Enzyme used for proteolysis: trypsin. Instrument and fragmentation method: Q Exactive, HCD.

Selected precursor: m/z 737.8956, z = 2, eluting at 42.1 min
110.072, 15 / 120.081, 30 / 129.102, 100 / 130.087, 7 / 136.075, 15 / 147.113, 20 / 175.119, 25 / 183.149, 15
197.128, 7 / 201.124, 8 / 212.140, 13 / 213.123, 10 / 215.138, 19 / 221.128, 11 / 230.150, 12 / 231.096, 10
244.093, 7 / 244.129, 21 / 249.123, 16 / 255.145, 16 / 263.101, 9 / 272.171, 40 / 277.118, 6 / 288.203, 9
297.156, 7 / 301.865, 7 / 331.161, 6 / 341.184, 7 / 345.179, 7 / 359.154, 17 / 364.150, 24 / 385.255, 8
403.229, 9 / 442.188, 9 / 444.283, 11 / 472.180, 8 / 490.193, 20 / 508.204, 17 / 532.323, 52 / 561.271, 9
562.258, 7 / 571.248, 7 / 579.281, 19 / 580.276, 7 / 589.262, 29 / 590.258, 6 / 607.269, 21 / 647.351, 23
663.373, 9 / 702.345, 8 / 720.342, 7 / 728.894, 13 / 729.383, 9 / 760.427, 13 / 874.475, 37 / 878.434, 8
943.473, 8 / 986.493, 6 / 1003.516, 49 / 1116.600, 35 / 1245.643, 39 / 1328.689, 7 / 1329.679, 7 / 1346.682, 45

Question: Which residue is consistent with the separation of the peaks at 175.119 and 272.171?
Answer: Observed difference: 97.052. Matching residue: proline (P). Residue mass: 97.053.

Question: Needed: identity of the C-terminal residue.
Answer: Arginine (R)

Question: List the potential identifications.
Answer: KTEIENLDFIPR
Conf.: highly likely

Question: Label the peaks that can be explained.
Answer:
* 120.081 = imm. F
* 175.119 = y1+
* 212.140 = b2-H2O+
* 213.123 = b2-NH3+
* 230.150 = b2+
* 231.096 = TE internal
* 244.093 = EN internal
* 255.145 = y2-NH3+
* 263.101 = DF internal
* 272.171 = y2+
* 341.184 = b3-H2O+
* 385.255 = y3+
* 532.323 = y4+
* 647.351 = y5+
* 728.894 = precursor-H2O++
* 729.383 = precursor-NH3++
* 760.427 = y6+
* 874.475 = y7+
* 943.473 = b8+
* 986.493 = y8-NH3+
* 1003.516 = y8+
* 1116.600 = y9+
* 1245.643 = y10+
* 1328.689 = y11-H2O+
* 1346.682 = y11+